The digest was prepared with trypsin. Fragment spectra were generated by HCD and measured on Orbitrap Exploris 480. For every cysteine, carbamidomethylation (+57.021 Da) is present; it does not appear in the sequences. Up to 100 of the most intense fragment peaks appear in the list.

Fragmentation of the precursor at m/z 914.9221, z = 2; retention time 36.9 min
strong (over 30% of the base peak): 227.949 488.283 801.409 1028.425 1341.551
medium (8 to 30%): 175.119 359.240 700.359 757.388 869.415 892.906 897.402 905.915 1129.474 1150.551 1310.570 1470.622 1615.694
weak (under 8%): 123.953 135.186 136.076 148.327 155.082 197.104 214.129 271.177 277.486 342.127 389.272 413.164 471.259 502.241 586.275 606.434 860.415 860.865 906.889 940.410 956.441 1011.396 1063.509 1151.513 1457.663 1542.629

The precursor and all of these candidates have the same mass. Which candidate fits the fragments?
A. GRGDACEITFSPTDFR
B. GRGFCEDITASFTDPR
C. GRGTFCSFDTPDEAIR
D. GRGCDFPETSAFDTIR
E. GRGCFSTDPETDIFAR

(C)
Per candidate, the matched b and y ions number 4 for A, 3 for B, 12 for C, 3 for D and 4 for E.

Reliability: confident, 99%
Peak assignments: [(175.119, "y1"), (197.104, "b2-NH3"), (214.129, "b2"), (271.177, "y2-NH3"), (342.127, "internal PDE"), (359.240, "y3"), (413.164, "internal PDEA"), (471.259, "y4-NH3"), (488.283, "y4"), (502.241, "b5-NH3"), (700.359, "y6"), (801.409, "y7"), (905.915, "parent-H2O++"), (1011.396, "b9-NH3"), (1028.425, "b9"), (1063.509, "y9"), (1129.474, "b10"), (1310.570, "y11"), (1341.551, "b12"), (1615.694, "y14")]